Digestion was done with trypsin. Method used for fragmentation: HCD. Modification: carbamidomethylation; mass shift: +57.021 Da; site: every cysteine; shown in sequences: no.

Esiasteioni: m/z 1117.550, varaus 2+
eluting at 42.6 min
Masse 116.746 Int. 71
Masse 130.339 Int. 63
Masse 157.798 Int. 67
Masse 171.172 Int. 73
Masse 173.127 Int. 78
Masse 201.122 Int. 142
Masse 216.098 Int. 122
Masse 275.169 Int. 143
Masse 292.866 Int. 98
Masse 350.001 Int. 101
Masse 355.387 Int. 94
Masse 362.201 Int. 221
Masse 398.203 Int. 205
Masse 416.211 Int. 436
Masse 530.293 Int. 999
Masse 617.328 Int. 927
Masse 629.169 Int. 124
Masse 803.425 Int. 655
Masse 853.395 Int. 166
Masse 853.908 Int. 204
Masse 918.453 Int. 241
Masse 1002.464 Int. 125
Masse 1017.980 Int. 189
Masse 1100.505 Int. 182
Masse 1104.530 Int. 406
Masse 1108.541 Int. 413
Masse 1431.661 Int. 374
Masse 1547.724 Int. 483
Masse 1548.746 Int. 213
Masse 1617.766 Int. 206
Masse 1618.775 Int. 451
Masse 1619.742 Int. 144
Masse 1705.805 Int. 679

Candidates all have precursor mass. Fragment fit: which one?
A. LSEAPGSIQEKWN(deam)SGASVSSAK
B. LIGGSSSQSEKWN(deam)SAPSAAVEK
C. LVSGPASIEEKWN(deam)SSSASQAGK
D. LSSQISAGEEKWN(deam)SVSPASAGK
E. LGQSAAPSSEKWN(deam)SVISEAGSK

Choice D (LSSQISAGEEKWN(deam)SVSPASAGK).

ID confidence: confident, 99%
Assignments: y6 = 530.293, y7 = 617.328, y17 = 1705.805, y9 = 803.425, y15 = 1547.724, y16 = 1618.775, b4 = 416.211, precursor-H2O++ = 1108.541, y11 = 1104.530, b13 = 1431.661, y10 = 918.453, y4 = 362.201, b15 = 1617.766, b4-H2O = 398.203, y17++ = 853.395, y3 = 275.169, b2 = 201.122, b10 = 1002.464, int. SQ = 216.098, a2 = 173.127